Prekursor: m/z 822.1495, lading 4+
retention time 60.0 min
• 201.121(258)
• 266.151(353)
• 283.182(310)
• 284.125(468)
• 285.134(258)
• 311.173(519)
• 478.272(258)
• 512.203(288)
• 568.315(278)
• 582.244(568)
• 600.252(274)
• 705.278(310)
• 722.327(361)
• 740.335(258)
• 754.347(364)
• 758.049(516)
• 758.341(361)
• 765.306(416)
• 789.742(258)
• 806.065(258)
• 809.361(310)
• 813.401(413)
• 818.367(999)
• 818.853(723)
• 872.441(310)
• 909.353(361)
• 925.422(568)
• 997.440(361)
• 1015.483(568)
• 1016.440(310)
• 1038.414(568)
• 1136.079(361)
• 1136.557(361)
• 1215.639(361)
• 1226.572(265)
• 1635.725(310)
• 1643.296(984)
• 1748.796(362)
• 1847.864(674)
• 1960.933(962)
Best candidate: EVADNASALGSPNVLVLPADVSKPDDC[+305.0682]RK
Confidence: 0.35
Neutral mass: 3284.569 Da
Fragment ions:
201.121,a2
284.125,internal PAD
311.173,internal PNV
512.203,b5-NH3
582.244,b6-H2O
600.252,b6
740.335,b8-H2O
758.341,b8
809.361,y12-H2O²⁺
818.367,y12²⁺
997.440,b11-H2O
1015.483,b11
1038.414,y6
1136.079,y18²⁺
1226.572,b13
1635.725,y12
1643.296,parent²⁺
1748.796,y13
1847.864,y14
1960.933,y15

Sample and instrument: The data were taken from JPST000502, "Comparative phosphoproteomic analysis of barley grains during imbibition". Recorded for this sample: organism: Hordeum vulgare; strain: Golden Promise; material: embryo; extract: phosphopeptide enrichment (HAMMOC, titania). Peptides were generated by digestion with trypsin. What were the spectra measured on? TripleTOF 5600.